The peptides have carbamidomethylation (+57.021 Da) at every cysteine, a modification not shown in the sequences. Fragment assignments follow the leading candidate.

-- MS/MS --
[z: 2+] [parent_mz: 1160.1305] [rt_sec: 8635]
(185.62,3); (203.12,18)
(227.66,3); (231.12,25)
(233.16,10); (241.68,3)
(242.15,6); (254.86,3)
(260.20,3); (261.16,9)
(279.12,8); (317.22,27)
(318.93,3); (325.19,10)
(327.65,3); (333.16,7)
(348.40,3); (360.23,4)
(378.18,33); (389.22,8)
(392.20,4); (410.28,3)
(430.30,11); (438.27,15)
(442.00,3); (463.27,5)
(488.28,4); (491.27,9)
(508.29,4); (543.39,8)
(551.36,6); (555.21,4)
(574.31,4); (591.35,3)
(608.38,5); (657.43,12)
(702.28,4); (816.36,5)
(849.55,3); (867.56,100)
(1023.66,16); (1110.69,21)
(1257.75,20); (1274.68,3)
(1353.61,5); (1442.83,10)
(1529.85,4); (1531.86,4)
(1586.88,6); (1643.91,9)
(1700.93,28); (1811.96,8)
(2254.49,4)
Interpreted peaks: 260.20 y2 | 317.22 y3 | 430.30 y4 | 543.39 y5 | 657.43 y6 | 867.56 y8 | 1023.66 y10 | 1110.69 y11 | 1257.75 y12 | 1442.83 y14 | 1586.88 y16 | 1643.91 y17 | 1700.93 y18 | 231.12 b2 | 378.18 b3 | 491.27 b4 | 1353.61 b14 | 1811.96 y19-NH3 | 203.12 a2 | 463.27 a4 | 233.16 internal FL-CO | 242.15 internal LQ | 261.16 internal FL | 279.12 internal MF | 325.19 internal PLN | 389.22 internal FLQ | 392.20 internal MFL | 438.27 internal PLNL | 551.36 internal PLNLI | 608.38 internal PLNLIG
Matches:
* VMFLQGGGSGQFSGVPLNLIGLK (firm)
Modified residues: none
Calculated mass: 2318.2457 Da
Error: +0.3 ppm
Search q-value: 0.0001
From protein: Phosphoserine aminotransferase (PSAT1, A0A671XPG8)
Organism: Sparus aurata
Stretches of unproven order: V1-M2, G8-S9, G10-Q11, P16-L17, L22-K23

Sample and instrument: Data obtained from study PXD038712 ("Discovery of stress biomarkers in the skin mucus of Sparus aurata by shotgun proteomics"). The sample was taken from Sparus aurata. Sample details: material: skin mucus; treatment: hypoxia. The digestion used trypsin. The peptides were measured on Q Exactive.